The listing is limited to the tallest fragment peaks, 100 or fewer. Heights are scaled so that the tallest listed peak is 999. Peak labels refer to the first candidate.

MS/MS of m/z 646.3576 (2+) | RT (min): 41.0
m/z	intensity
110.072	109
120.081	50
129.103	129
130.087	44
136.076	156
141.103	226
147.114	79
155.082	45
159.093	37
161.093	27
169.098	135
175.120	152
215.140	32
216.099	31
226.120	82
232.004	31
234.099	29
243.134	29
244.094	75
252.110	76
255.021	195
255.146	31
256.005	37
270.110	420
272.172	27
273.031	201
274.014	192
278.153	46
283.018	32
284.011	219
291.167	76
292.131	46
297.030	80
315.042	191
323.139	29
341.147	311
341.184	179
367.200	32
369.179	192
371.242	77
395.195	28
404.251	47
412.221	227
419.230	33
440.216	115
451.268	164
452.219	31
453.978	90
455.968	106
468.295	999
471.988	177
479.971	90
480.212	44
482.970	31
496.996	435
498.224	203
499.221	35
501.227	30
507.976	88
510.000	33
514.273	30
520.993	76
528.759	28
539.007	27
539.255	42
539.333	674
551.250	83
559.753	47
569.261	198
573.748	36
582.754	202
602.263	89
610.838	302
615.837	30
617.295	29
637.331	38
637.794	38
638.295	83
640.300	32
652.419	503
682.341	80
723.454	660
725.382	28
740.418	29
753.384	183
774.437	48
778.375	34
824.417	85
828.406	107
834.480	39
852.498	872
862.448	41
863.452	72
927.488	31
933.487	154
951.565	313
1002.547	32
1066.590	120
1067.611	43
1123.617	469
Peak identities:
a2 141.103
internal PG 155.082
b2 169.098
y1 175.120
b3 226.120
internal PGD 270.110
b4-H2O 323.139
b4 341.147
internal PGDV 369.179
y3 371.242
a5 412.221
b5 440.216
y4-NH3 451.268
y4 468.295
internal PGDVE 498.224
y5 539.333
b6-H2O 551.250
b6 569.261
y12++ 610.838
b7 640.300
y6 652.419
y7 723.454
a8 725.382
b8 753.384
b9 824.417
y8-H2O 834.480
y8 852.498
y9 951.565
y10 1066.590
y11 1123.617
ID: APGDVEALAPPVR (confident)
Mods: none
Formula: C57H94N16O18
Calculated monoisotopic mass: 1290.6932 Da
Mass error: +5.8 ppm
Explained intensity: 60%
Taxon: Homo sapiens
Order not shown by the fragments: P11-V12

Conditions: The sample was obtained from Homo sapiens. Which fragmentation method? HCD.